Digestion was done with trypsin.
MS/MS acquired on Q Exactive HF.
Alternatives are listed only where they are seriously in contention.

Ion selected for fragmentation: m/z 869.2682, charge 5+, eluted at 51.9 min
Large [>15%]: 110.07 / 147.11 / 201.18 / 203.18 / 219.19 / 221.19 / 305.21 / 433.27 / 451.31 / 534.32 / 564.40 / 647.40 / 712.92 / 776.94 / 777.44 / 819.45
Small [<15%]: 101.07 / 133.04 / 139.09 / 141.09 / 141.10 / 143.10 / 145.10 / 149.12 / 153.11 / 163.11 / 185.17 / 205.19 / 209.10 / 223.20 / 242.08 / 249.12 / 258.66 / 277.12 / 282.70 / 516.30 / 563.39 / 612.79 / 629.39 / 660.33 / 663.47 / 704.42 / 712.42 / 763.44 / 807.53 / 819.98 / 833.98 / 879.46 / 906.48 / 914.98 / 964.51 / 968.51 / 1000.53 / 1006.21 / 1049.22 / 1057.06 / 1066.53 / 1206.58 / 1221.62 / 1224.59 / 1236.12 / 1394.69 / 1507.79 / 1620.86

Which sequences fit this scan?
[iTRAQ8plex]-QTIGN[Deamidated]SC[Carbamidomethyl]GTIGLIHAVANNQDK[iTRAQ8plex]LEFEDGSVLK[iTRAQ8plex] (99%)

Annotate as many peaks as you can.
y1: 451.31
y2: 564.40
b1: 433.27
Imm-H: 110.07
b2: 534.32
b3: 647.40
b5: 819.45
b4: 704.42
b14 2+: 879.46
b2-H2O: 516.30
b15 2+: 914.98
y2 2+: 282.70
b6: 906.48
y3: 663.47
b16 2+: 964.51
b13: 1620.86
y5: 807.53
int(HA): 209.10
b3-H2O: 629.39
b9-H2O: 1206.58
b12: 1507.79
b9: 1224.59
int(EF-CO): 249.12
int(EF): 277.12
b11: 1394.69
Imm-C(cam): 133.04
b7: 1066.53
Imm-Q: 101.07
b18 2+: 1057.06